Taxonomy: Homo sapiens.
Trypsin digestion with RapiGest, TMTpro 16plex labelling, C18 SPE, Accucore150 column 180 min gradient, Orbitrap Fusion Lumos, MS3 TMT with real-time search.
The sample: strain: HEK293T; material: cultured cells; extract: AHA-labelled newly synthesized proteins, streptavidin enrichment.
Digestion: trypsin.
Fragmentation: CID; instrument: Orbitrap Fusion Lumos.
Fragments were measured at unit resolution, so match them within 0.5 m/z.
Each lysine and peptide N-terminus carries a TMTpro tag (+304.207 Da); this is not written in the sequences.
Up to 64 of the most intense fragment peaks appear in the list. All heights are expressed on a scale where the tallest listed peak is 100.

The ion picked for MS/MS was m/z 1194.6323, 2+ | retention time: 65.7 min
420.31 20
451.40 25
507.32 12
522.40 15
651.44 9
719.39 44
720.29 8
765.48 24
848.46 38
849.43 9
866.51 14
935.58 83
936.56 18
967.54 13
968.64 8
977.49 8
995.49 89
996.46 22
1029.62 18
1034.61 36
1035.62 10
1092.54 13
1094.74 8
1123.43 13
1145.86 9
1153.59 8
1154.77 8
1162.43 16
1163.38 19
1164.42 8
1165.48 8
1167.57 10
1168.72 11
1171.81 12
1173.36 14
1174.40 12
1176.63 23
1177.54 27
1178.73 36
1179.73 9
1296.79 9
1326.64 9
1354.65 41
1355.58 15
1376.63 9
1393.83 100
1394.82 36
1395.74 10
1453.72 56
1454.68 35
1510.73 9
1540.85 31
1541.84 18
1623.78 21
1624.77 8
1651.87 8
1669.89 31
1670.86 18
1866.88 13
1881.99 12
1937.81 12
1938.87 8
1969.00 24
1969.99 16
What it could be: {"DSPDEFPVYVGINEAK": "firm"}
PTMs: only the fixed ones
Formula: C96[13C]14H168N20[15N]4O34
Theoretical neutral mass: 2387.2506 Da
Precursor error: -0.2 ppm
Intensity explained: 75%
Bond coverage: 13 of 15
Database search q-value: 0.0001
Stretches of unproven order: P3-D4, V8-Y9
Peak identities: 1393.83: y(10), 995.49: b(6), 935.58: y(6), 1453.72: b(10), 719.39: b(4), 1354.65: b(9), 848.46: b(5), 1394.82: y(10) isotope, 1034.61: y(7), 1454.68: b(10) isotope, 1669.89: y(12), 1540.85: y(11), 451.40: y(1), 765.48: y(4), 1969.00: y(15), 996.46: b(6) isotope, 1623.78: b(12), 420.31: b(1), 936.56: y(6) isotope, 1670.86: y(12) isotope, 1541.84: y(11) isotope, 1969.99: y(15) isotope, 1355.58: b(9) isotope, 522.40: y(2), 967.54: a(6), 1866.88: b(14), 1092.54: b(7), 507.32: b(2), 1881.99: y(14), 1035.62: y(7) isotope, 1296.79: y(9), 1510.73: b(11), 1326.64: a(9), 651.44: y(3), 849.43: b(5) isotope, 1624.77: b(12) isotope, 1651.87: y(12)-18, 720.29: b(4) isotope, 977.49: b(6)-18